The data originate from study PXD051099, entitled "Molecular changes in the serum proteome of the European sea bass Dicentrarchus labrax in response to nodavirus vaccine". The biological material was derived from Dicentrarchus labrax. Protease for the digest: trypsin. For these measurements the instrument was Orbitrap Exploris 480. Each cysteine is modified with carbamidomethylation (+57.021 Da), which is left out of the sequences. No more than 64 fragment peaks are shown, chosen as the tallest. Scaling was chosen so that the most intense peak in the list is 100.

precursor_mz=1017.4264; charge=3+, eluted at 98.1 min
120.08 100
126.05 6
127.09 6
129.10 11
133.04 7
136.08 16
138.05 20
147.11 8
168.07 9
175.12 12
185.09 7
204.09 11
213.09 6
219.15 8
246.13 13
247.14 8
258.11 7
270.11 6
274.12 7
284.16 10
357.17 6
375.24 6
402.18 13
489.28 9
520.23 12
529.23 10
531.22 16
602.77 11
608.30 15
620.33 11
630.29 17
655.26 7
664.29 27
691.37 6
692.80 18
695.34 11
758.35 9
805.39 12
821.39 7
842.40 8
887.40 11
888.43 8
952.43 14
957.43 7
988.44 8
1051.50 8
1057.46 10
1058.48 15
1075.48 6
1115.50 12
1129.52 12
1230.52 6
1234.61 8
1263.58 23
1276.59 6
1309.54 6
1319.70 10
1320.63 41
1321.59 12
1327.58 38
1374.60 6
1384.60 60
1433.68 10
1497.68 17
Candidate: VFASSDEDEEEAAFSCFATDFSPNSYK
Assignment confidence: fairly confident
Other possibilities: none
Chemical formula: C133H184N30O51S; Calculated mass: 3049.2447 Da; Mass error: +4.1 ppm; Intensity explained: 27%; Cleavages seen: 9 of 26; Species: Dicentrarchus labrax; Order taken from the database: V1-F2, A3-C16, P23-Y26
Identified fragments:
120.08 100 imm F
126.05 6 ?
127.09 6 ?
129.10 11 y1-18
133.04 7 imm C(cam)
136.08 16 imm Y
138.05 20 ?
147.11 8 y1
168.07 9 ?
175.12 12 ?
185.09 7 ?
204.09 11 ?
213.09 6 ?
219.15 8 a2
246.13 13 ?
247.14 8 b2
258.11 7 ?
270.11 6 ?
274.12 7 ?
284.16 10 ?
357.17 6 ?
375.24 6 ?
402.18 13 ?
489.28 9 ?
520.23 12 ?
529.23 10 ?
531.22 16 ?
602.77 11 ?
608.30 15 y5
620.33 11 ?
630.29 17 ?
655.26 7 ?
664.29 27 ?
691.37 6 ?
692.80 18 ?
695.34 11 y6
758.35 9 ?
805.39 12 ?
821.39 7 ?
842.40 8 y7
887.40 11 ?
888.43 8 ?
952.43 14 ?
957.43 7 y8
988.44 8 ?
1051.50 8 ?
1057.46 10 ?
1058.48 15 y9
1075.48 6 ?
1115.50 12 ?
1129.52 12 y10
1230.52 6 ?
1234.61 8 ?
1263.58 23 ?
1276.59 6 y11
1309.54 6 ?
1319.70 10 ?
1320.63 41 ?
1321.59 12 ?
1327.58 38 ?
1374.60 6 ?
1384.60 60 ?
1433.68 10 ?
1497.68 17 ?